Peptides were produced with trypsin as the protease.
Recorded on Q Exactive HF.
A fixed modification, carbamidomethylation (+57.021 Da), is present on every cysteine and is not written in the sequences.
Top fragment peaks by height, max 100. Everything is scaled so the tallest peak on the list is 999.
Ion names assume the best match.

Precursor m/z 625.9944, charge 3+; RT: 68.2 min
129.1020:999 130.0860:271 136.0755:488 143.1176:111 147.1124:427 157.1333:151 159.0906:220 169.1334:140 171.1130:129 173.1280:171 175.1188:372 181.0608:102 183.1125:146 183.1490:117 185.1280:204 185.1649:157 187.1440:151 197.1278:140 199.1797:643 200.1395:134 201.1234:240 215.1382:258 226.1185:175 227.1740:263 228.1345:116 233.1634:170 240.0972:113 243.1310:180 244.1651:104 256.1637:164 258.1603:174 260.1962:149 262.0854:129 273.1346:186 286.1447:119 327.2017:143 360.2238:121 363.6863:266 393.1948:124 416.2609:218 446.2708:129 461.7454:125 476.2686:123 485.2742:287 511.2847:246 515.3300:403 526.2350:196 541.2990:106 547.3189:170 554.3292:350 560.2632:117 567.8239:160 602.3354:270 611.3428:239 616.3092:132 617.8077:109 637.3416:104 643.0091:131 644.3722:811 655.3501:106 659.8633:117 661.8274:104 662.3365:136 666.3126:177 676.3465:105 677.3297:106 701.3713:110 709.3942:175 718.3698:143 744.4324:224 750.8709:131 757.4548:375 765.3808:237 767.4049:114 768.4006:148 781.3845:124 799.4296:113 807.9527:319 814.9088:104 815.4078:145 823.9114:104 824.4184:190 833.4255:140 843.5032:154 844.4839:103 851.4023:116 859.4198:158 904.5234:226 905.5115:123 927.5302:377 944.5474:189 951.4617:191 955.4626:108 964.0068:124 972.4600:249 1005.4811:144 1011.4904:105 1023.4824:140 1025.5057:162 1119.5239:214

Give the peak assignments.
175.1188 -> y1 | 416.2609 -> y3 | 515.3300 -> y4 | 644.3722 -> y5 | 757.4548 -> y6 | 904.5234 -> y7 | 807.9527 -> y13++ | 262.0854 -> b2 | 972.4600 -> b8 | 1119.5239 -> b9 | 560.2632 -> b9++

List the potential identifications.
NM(+15.99)QDRPTLFIEVIQR
ID confidence: high
Close rivals: none

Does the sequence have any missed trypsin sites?
It has none.

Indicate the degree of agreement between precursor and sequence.
Referenced to the computed m/z of 625.9964, the error is -3.1 ppm.

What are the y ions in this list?
y1, y3, y4, y5, y6, y7 and y13.